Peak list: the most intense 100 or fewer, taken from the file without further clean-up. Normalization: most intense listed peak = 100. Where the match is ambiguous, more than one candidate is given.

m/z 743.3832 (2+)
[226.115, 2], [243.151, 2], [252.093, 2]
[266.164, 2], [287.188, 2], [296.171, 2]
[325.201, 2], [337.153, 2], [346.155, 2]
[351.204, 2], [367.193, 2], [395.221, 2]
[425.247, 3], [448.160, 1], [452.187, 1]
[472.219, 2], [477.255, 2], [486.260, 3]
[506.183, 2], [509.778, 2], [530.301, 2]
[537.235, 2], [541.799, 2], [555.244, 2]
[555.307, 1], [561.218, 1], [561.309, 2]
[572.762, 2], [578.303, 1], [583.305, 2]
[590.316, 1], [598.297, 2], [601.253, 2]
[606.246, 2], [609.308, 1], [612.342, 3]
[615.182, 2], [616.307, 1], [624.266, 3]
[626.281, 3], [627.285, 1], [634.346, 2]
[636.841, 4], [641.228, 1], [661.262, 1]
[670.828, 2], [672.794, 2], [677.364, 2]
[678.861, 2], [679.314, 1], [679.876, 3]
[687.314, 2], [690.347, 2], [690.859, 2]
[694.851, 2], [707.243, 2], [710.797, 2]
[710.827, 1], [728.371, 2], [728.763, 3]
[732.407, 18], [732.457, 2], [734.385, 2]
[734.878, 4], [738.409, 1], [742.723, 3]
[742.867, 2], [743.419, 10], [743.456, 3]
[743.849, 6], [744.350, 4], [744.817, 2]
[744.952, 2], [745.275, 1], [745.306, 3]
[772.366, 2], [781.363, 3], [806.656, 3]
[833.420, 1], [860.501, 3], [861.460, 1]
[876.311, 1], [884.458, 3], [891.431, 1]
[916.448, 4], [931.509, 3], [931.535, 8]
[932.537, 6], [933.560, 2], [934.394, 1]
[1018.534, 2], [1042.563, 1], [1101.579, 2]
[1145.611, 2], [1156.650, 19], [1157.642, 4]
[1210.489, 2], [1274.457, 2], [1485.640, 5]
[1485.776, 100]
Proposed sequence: EAEPQAKPPTVYR - almost certain, 99%
Modified residues: none
Formula: C66H104N18O21
Calculated mass: 1484.7623 Da
Mass error: -7.1 ppm
Cleavages seen: 6 of 12
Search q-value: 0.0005
Taxon: Escherichia coli
Observed mass: 1484.752 Da
Residues whose order the peaks leave open: A2-E3, P8-R13
Annotated peaks: 530.301 is y9 2+, 537.235 is b5-H2O, 555.244 is b5, 626.281 is b6, 627.285 is b6 M+1, 634.346 is y11-H2O 2+, 678.861 is y12 2+, 732.407 is y6, 734.385 is prec-H2O 2+, 734.878 is prec-NH3 2+, 833.420 is b8-H2O, 860.501 is y7, 931.535 is y8, 932.537 is y8 M+1, 1042.563 is y9-NH3, 1156.650 is y10, 1485.776 is prec

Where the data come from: The study covers Saccharomyces cerevisiae and Escherichia coli str. K-12 substr. W3110. The sample: extract: newly synthesised protein eluate (amino acid-blocked streptavidin beads). Digestion of the proteins employed trypsin. Tandem mass spectra were obtained on Bruker Daltonics timsTOF series.